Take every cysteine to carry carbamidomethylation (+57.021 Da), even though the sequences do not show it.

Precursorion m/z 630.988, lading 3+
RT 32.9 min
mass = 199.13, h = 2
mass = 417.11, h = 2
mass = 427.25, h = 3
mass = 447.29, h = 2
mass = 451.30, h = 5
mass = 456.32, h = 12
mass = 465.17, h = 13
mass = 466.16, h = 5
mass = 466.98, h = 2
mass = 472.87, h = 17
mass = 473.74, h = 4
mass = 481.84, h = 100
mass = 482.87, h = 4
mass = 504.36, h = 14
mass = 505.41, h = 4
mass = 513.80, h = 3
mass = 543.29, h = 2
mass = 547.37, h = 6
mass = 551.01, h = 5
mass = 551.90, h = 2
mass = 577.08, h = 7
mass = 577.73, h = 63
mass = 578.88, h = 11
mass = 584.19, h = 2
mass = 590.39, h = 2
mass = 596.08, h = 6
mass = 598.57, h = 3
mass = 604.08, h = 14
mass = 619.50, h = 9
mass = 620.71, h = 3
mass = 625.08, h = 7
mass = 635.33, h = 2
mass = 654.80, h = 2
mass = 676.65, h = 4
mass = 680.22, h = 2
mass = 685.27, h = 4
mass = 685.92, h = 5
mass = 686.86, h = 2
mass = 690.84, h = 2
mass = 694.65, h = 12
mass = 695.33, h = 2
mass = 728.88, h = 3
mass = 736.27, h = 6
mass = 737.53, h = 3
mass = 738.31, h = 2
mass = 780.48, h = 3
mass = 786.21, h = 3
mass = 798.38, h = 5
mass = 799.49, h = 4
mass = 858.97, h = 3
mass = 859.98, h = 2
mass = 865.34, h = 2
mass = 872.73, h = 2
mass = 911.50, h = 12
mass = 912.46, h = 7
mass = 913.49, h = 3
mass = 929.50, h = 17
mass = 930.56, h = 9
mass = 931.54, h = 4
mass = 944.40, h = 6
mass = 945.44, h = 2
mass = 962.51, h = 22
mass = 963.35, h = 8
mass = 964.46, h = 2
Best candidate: GYHLILTMPETMSIER
Probability: 99%
Alternatives: nothing close
Modifications: none
Elemental formula: C83H135N21O25S2
Share of listed intensity explained: 56%
Neutral mass: 1889.942 Da
Residues the ladder does not order: G1-I5, L6-T7, I14-E15
Marked peaks: y3 (417.11), y4 (504.36), y5 (635.33), y6 (736.27), y7 (865.34), y8 (962.51), y8++ (481.84), y9++ (547.37), b5 (584.19), b7 (798.38), b8 (929.50), b8++ (465.17), b9++ (513.80), b12++ (694.65), b15++ (858.97), y8-H2O++ (472.87), b7-H2O (780.48), b8-H2O (911.50), b8-H2O++ (456.32), y4 iso1 (505.41), b8-H2O iso1 (912.46), b8 iso1 (930.56), y8 iso1 (963.35)

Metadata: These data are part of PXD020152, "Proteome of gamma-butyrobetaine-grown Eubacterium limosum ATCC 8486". The sample comes from Eubacterium limosum. The protease here was trypsin. The mass spectrometer used for acquisition was Orbitrap Fusion. Fragment m/z values are accurate only to about 0.5.